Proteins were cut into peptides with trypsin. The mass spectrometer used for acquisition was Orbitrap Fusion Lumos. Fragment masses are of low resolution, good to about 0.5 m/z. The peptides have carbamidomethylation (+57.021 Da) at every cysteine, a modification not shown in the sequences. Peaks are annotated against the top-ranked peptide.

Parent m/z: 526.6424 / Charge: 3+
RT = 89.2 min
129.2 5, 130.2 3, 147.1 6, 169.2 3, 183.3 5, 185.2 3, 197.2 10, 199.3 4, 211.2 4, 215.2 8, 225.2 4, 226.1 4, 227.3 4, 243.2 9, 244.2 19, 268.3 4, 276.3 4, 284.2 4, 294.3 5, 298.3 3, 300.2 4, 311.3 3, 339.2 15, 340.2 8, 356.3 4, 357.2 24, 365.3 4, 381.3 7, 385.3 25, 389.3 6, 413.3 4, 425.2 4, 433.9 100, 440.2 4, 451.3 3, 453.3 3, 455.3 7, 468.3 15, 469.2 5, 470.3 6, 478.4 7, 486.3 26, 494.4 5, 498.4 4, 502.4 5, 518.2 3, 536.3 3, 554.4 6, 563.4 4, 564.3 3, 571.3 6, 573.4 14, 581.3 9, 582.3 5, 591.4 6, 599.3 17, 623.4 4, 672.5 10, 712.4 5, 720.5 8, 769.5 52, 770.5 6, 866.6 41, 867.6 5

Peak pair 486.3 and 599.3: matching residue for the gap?
The observed gap, 113.0, agrees with the residue mass of leucine or isoleucine (L/I), 113.1.

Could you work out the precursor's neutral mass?
Neutral mass = 3 × (m/z − 1.00728) = 1576.905 Da.

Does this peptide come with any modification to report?
No reportable modification.

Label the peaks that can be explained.
147.1 → y1 +K
276.3 → y2 +E
389.3 → y3 +L
502.4 → y4 +L
573.4 → y5 +A
672.5 → y6 +V
769.5 → y7 +P
385.3 → y7++
866.6 → y8 +P
433.9 → y8++
243.2 → b2 +EI
357.2 → b3 +N
486.3 → b4 +E
599.3 → b5 +L
712.4 → b6 +L
129.2 → y1-H2O
339.2 → b3-H2O
468.3 → b4-H2O
581.3 → b5-H2O
215.2 → a2
770.5 → y7 isotope
867.6 → y8 isotope

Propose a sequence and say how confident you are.
EINELLPPVALLEK
Confidence: very high

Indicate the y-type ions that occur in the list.
y1, y2, y3, y4, y5, y6, y7 and y8.